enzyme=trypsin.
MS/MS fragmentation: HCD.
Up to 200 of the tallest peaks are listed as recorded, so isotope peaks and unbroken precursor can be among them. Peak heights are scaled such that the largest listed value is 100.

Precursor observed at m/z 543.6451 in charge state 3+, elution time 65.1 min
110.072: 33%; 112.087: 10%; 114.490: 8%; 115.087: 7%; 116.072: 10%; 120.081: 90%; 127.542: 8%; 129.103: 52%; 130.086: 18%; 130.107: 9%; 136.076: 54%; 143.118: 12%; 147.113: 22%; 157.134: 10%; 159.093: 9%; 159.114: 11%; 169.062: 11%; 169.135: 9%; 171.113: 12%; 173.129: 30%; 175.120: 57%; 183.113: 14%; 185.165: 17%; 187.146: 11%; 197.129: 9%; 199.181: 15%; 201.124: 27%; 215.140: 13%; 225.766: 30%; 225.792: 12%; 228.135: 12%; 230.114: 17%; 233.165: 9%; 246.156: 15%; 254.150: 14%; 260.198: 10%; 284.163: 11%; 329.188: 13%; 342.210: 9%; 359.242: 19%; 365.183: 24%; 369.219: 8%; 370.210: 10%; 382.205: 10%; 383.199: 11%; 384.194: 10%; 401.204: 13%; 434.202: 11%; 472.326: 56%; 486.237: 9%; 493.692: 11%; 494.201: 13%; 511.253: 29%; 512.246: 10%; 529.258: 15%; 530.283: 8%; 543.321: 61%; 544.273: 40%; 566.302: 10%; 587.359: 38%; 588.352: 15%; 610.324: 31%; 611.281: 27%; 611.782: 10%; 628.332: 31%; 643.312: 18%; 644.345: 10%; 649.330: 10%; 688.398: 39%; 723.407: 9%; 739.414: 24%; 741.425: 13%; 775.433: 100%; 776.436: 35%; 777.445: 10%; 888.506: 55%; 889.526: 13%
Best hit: EGLTQVLISTDLLAR
Certainty: very strong, 99%
Theoretical neutral mass: 1627.9145 Da
Precursor error: -0.6 ppm
Matched intensity: 38%
Backbone bonds with an ion: 11 of 14
Order taken from the database: E1-T4
Assigned peaks: R-17 immonium = 112.087 | b2-18 = 169.062 | y1 = 175.120 | y2 = 246.156 | y3-17 = 342.210 | y3 = 359.242 | b4-18 = 383.199 | b4 = 401.204 | y4 = 472.326 | b5-18 = 511.253 | b5 = 529.258 | y5 = 587.359 | b6-18 = 610.324 | b6 = 628.332 | y6 = 688.398 | b7-18 = 723.407 | b7 = 741.425 | y7 = 775.433 | y7 iso1 = 776.436 | y7 iso2 = 777.445 | y8 = 888.506